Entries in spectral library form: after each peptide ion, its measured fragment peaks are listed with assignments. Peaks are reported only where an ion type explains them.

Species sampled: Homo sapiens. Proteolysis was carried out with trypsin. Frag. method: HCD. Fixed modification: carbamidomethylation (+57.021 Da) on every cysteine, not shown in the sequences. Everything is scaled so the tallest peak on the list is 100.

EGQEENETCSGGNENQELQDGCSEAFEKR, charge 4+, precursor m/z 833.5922
peak(1083.494, 100) "y9"
peak(1198.521, 75) "y10"
peak(297.120, 69) "b3-18"
peak(1084.475, 66) "y19^2"
peak(1326.576, 61) "y11"
peak(303.216, 49) "y2"
peak(244.094, 46) "internal EN"
peak(866.448, 45) "y7"
peak(650.361, 44) "y5"
peak(1128.495, 41) "y20^2 M+1"
peak(1439.660, 33) "y12"
peak(579.325, 21) "y4"
peak(1026.475, 21) "y8"
peak(1127.989, 20) "y20^2"
peak(1309.547, 19) "y11-17"
peak(432.257, 19) "y3"
peak(784.862, 18) "y13^2"
peak(258.110, 17) "internal QE"
peak(426.160, 17) "b4-18"
peak(315.131, 17) "b3"
peak(720.340, 15) "y12^2"
peak(848.895, 15) "y14^2"
peak(917.365, 14) "b8"
peak(905.914, 14) "y15^2"
peak(899.341, 13) "b8-18"
peak(373.139, 12) "internal EEN"
peak(840.379, 12) "y14-17^2"
peak(599.762, 11) "y10^2"
peak(355.126, 11) "internal EEN-18"
peak(655.276, 10) "y11-17^2"
peak(555.207, 10) "b5-18"
Estimated probability: 99%